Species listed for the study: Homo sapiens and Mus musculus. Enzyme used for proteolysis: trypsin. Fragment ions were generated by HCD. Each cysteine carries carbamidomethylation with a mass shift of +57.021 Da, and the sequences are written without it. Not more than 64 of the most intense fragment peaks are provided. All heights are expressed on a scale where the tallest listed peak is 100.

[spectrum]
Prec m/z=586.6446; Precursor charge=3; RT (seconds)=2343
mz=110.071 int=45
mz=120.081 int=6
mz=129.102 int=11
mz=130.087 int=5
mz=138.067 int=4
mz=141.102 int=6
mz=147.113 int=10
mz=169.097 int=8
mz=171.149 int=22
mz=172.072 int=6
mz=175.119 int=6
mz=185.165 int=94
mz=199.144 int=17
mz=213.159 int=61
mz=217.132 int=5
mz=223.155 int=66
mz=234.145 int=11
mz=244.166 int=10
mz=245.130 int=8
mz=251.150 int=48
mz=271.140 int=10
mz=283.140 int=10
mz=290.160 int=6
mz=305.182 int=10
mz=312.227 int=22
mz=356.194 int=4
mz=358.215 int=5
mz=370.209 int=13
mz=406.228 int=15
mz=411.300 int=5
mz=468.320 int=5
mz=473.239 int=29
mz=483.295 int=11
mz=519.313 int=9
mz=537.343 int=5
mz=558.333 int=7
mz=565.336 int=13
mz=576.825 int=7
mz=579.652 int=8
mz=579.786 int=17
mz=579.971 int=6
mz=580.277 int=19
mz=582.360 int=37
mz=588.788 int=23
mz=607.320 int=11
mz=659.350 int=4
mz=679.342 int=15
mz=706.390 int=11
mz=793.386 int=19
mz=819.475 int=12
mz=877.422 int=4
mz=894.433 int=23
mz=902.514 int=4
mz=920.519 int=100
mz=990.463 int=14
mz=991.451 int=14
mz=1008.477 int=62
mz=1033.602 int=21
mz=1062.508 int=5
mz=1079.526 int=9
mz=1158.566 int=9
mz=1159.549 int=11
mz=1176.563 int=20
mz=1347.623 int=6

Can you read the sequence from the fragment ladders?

Since the precursor at m/z 586.6446 has charge 3+, its neutral mass is 1756.912 Da.

Take water plus a proton (19.018) as the start and read the y series from the C-terminus:
y1 147.113: +128.095 = K
y2 234.145: +87.032 = S
y3 305.182: +71.037 = A
y4 406.228: +101.046 = T
y5 519.313: +113.085 = L/I
y6 679.342: +160.029 = C(+57.02)
y7 793.386: +114.044 = N
y8 894.433: +101.047 = T
y9 1008.477: +114.044 = N
y11 1176.563: +168.086 = maybe A + P; order not shown
y13 1347.623: +171.060 = maybe G + N; order not shown
From the final y ion to the whole peptide (MH+): 410.30 = unidentified residues

b series, read from the N-terminus, starting from a proton (1.007):
b2 213.159: +212.152 = maybe L/I + V; order not shown
b3 312.227: +99.068 = V
b4 411.300: +99.073 = V
b5 468.320: +57.020 = G
b6 582.360: +114.040 = N

So far the sequence reads (212.152 Da)VVGN(168.086 Da)NTNCLTASK, with masses in place of the unread parts. Mass does not tell L from I, so L stands for either.

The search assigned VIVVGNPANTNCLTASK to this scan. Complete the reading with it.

The gap of 212.152 is VI, calculated 212.152.
The gap of 168.086 is PA, calculated 168.090.
The peptide's calculated mass is 1756.914 Da.

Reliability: near certain
What each peak is:
y1: 147.113
y2: 234.145
y3: 305.182
y4: 406.228
y5: 519.313
y6: 679.342
y7: 793.386
y8: 894.433
y9: 1008.477
y11: 1176.563
y11(2+): 588.788
y13: 1347.623
b2: 213.159
b3: 312.227
b4: 411.300
b5: 468.320
b6: 582.360
y1-18: 129.102
y1-17: 130.087
y9-18: 990.463
y9-17: 991.451
y11-18: 1158.566
y11-17: 1159.549
y11-18(2+): 579.786
y11-17(2+): 580.277
b6-17: 565.336
a2: 185.165
internal PA-28: 141.102
internal PA: 169.097
internal VV-28: 171.149
internal GN: 172.072
internal VV: 199.144
internal VGN: 271.140
internal NPA: 283.140
internal VVGN: 370.209